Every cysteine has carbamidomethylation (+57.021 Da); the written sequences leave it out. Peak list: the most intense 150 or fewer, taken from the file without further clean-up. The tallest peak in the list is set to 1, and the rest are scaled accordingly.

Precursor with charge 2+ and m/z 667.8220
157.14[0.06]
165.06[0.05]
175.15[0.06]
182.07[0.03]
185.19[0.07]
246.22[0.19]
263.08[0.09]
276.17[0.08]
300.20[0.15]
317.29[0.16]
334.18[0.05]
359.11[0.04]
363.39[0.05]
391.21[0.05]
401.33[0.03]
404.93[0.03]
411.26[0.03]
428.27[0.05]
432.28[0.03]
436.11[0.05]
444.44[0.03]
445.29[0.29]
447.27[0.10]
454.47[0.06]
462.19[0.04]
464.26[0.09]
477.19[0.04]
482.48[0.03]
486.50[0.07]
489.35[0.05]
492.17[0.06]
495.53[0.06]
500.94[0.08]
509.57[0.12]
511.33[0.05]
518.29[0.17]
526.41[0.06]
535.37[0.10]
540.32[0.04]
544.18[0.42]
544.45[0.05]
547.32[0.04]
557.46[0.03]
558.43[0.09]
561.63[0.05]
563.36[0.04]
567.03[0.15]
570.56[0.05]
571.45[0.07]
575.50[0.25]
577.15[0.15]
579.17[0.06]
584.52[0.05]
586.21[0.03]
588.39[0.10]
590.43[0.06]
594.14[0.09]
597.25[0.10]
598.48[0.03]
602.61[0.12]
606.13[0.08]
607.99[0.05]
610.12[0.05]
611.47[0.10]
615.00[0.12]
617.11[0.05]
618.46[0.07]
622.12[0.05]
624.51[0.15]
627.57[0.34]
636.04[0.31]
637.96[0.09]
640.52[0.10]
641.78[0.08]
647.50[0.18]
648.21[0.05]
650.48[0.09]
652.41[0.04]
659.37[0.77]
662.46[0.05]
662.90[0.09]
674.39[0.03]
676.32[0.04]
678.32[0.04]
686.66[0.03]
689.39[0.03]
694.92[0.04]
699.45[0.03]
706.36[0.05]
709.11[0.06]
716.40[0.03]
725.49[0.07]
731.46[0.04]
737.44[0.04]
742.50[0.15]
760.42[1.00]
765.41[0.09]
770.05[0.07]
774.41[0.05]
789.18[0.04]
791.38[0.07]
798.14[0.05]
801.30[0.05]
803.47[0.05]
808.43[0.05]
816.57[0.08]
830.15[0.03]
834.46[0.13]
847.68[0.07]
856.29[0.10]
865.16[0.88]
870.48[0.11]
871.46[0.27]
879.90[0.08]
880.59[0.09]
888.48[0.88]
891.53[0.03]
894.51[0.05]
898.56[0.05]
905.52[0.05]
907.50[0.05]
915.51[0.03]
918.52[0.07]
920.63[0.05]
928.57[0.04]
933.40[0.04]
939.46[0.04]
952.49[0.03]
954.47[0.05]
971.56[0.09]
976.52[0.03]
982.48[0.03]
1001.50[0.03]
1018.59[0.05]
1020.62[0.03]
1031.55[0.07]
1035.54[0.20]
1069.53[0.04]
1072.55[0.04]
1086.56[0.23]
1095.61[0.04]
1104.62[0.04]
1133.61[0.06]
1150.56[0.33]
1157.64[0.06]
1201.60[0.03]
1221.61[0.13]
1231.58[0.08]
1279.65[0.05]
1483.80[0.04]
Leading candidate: LADM[+15.9949]QTN[+0.9840]VQAAR (99%)
Mods: oxidation on M4 and deamidation on N7
Formula: C53H91N17O21S
Precursor mass error: -0.1 ppm
Matched intensity: 39%
Cleavages seen: 11 of 11
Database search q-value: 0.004
Precursor neutral mass: 1333.629 Da
Peak labels: y7 (760.42), y8 (888.48), y6 (659.37), y5 (544.18), y10 (1150.56), y4 (445.29), y8-NH3 (871.46), y9 (1035.54), y2 (246.22), y9²⁺ (518.29), y3 (317.29), y7-H2O (742.50), b3 (300.20), y11 (1221.61), y8-H2O (870.48), b4 (447.27), y11²⁺ (611.47), b7 (791.38), b2 (185.19), y1 (175.15), y4-NH3 (428.27), b7-NH3 (774.41), b6 (676.32), a5 (547.32), b10-NH3 (1072.55), b9-NH3 (1001.50)

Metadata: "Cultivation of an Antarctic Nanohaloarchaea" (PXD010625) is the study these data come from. The sample: run type: fraction series; organism: Candidatus Nanohaloarchaeum antarcticus with Halorubrum lacusprofundi (enrichment co-culture); material: cells (whole cell protein extract); extract: SDS-PAGE gel slice, in-gel trypsin digest; fraction: gel slice below 52 kDa. The digesting enzyme was trypsin. Instrument used: Orbitrap Fusion Lumos. Low-resolution MS/MS; allow 0.5 m/z on fragment masses.